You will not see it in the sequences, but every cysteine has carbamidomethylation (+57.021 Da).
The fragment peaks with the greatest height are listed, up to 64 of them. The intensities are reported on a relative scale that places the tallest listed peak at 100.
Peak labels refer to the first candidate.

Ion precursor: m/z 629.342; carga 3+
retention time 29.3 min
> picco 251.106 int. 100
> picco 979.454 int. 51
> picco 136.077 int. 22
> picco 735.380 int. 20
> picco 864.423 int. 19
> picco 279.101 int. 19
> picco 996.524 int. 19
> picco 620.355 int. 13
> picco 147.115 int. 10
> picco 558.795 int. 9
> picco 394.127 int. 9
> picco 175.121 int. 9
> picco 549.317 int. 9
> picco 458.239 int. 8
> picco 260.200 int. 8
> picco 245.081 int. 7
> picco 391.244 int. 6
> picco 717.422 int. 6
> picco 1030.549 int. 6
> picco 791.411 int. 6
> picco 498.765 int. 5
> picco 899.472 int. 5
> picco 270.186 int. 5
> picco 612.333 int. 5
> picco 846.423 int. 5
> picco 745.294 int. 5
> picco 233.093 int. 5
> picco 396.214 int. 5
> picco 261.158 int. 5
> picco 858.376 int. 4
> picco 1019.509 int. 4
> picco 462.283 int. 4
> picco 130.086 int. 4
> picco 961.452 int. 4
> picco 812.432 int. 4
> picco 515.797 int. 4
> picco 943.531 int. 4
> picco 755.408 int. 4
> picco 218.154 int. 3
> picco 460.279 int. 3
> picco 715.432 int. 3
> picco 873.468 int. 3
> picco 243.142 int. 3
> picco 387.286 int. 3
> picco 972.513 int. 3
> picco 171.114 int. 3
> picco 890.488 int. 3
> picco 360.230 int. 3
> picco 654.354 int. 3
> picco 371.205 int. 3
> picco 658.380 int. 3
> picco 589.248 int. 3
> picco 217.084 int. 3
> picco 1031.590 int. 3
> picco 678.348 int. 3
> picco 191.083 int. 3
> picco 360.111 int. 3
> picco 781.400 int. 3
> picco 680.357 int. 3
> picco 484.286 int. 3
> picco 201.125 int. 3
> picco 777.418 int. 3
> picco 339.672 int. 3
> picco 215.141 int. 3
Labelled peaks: 996.524 = y10; 175.121 = y1; 458.239 = y4; 791.411 = b7; 498.765 = y10²⁺; 899.472 = y9; 396.214 = b7²⁺; 812.432 = y8; 755.408 = y7; 873.468 = b8-NH3; 890.488 = b8; 654.354 = b6
What it could be:
#1 LPTEVNHVPSGPSIPADR	90%
Modified residues: none | Intensity explained: 14% | From protein: Msx2-interacting protein (SPEN, Q96T58) | Position in protein: 2994-3011 | Precursor neutral mass: 1885.004 Da

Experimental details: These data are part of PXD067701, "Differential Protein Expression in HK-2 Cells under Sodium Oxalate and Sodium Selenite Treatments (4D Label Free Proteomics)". The sample comes from Homo sapiens. Sample details: strain: HK-2; material: cells. Digestion: trypsin. The instrument in this experiment was Q Exactive; ions were fragmented by HCD.